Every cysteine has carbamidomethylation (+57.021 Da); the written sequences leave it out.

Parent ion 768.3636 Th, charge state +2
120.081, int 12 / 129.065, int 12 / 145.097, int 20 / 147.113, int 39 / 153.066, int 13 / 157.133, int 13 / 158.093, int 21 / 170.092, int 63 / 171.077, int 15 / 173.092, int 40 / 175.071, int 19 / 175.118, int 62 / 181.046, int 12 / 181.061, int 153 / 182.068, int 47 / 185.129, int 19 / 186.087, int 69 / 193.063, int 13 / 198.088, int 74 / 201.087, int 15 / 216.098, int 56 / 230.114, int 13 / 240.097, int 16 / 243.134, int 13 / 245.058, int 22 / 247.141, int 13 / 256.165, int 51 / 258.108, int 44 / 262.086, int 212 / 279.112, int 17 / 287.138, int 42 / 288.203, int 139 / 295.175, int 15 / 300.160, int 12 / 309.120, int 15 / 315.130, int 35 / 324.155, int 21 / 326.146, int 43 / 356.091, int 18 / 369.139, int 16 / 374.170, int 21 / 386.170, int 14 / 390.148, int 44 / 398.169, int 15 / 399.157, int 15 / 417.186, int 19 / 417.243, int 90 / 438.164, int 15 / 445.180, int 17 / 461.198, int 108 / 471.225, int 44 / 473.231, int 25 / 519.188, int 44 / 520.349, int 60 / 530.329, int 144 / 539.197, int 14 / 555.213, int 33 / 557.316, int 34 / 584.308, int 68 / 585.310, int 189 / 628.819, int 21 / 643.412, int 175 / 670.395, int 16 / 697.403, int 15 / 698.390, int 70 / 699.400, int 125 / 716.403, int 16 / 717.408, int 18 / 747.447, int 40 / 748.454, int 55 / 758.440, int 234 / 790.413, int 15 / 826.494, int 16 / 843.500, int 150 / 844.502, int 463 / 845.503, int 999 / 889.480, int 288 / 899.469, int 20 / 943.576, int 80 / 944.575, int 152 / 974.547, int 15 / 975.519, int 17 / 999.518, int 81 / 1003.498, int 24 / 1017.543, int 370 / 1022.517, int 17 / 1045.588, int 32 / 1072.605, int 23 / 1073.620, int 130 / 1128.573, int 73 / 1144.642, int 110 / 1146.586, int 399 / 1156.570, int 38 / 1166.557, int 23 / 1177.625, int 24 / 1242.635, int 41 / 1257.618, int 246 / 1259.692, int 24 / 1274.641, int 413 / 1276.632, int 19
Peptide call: NM(ox)QEQMDILELR - 99%
Modifications: oxidation on M2
Molecular formula: C62H106N18O23S2
Calculated mass: 1534.7120 Da
Bond coverage: 10 of 11
Peak identities:
175.118	y1
288.203	y2
417.243	y3
530.329	y4
643.412	y5
758.440	y6
889.480	y7
1017.543	y8
1146.586	y9
1274.641	y10
262.086	b2
390.148	b3
519.188	b4
158.093	y1-NH3
999.518	y8-H2O
1128.573	y9-H2O
1257.618	y10-NH3
628.819	y10-H2O++
198.088	b2-CH4SO
245.058	b2-NH3
326.146	b3-CH4SO
230.114	int. QE-CO
240.097	int. QE-H2O
243.134	int. LE
258.108	int. QE
386.170	int. QEQ

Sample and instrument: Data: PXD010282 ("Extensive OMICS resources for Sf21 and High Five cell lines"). Organisms in this study: Spodoptera frugiperda and Trichoplusia ni. Experimental condition: strain: High Five; material: cells; extract: tryptic peptides, high pH reversed-phase prefractionated; method: MaxQuant Andromeda peak list, HCD FTMS. Digestion enzyme: trypsin. Fragments with a clear isotope pattern were recalculated as singly charged ions.